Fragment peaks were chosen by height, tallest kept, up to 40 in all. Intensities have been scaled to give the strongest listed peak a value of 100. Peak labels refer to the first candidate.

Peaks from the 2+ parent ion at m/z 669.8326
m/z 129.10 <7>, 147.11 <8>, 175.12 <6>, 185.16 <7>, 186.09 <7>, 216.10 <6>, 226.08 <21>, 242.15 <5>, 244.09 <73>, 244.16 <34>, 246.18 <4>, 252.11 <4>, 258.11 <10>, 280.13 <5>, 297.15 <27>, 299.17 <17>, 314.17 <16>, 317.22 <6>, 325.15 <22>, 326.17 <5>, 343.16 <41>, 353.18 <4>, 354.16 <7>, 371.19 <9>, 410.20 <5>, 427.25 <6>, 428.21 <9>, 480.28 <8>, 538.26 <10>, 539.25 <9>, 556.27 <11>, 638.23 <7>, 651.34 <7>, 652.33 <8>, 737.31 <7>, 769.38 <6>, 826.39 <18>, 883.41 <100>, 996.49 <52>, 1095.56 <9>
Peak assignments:
ion	m/z
y1 +K	147.11
y2 +V	246.18
y3 +A	317.22
y4 +Y	480.28
y8	826.39
y9 +G	883.41
y10 +I	996.49
y11 +V	1095.56
b2 +EN	244.09
b3 +V	343.16
y1-H2O	129.10
b2-H2O	226.08
b3-H2O	325.15
a2	216.10
Candidate: ENVIGGSSDYAVK [99%]
Precursor error: +3.2 ppm
Intensity explained: 60%
Cleavages seen: 8 of 12
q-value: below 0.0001
Protein: WDHD1/CFT4 second beta-propeller domain-containing protein (ctf-4, Q19520)
Location: 121-133
Residues the ladder does not order: E1-N2, G6-D9

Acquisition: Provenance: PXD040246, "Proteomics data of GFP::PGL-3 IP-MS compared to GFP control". Origin (species): Caenorhabditis elegans. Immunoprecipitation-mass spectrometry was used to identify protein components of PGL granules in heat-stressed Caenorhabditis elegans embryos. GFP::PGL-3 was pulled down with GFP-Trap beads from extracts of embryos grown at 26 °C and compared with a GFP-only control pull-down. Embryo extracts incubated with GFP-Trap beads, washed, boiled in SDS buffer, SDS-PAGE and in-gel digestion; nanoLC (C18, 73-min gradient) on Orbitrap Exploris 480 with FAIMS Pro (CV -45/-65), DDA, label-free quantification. Cleaved with trypsin. Data were collected with HCD fragmentation on Orbitrap Exploris 480.